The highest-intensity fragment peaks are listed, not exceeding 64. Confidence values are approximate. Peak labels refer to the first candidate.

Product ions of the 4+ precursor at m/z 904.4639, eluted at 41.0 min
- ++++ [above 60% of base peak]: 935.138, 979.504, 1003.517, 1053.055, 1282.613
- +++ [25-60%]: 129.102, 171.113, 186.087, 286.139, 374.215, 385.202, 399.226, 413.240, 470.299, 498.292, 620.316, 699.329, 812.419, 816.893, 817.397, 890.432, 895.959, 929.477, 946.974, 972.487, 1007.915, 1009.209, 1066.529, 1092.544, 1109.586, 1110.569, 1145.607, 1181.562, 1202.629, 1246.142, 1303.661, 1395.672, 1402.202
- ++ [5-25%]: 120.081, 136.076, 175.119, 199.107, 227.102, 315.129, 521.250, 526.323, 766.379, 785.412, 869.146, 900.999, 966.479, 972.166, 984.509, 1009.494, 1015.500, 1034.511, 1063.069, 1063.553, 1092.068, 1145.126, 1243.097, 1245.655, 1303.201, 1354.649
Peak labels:
175.12 y(1)
374.22 y(3)
966.48 y(7)
766.38 y(12)^2+
816.89 y(13)^2+
890.43 y(14)^2+
946.97 y(15)^2+
1003.52 y(16)^2+
1053.06 y(17)^2+
1109.59 y(18)^2+
1145.13 y(19)^2+
1245.66 y(21)^2+
1402.20 y(24)^2+
935.14 y(24)^3+
385.20 b(4)
498.29 b(5)
812.42 b(8)
470.30 a(5)
286.14 int. DLG
315.13 int. GQE
399.23 int. DLGL
120.08 imm. F
136.08 imm. Y
817.40 y(13)^2+ isotope
Proposed sequence: VDLGLGQEPTDSNALVLLFTHENGKWKYDQAR 90%
Modifications: none
Share of listed intensity explained: 41%
Bonds covered: 15 of 31
Organism: Akkermansia muciniphila
Neutral mass: 3613.826 Da
Order not shown by the fragments: V1-G4, G6-E8, P9-D11, S12-N13, H21-K25, W26-D29, Q30-A31

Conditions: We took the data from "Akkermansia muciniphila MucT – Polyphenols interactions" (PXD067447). The sample was obtained from Akkermansia muciniphila ATCC BAA-835. Experimental condition: strain: MucT (ATCC BAA-835); material: cells; medium: basal medium; treatment: vehicle control; time: 21 h. Digestion of the proteins employed trypsin. MS/MS on Orbitrap Exploris 480, fragmentation by HCD.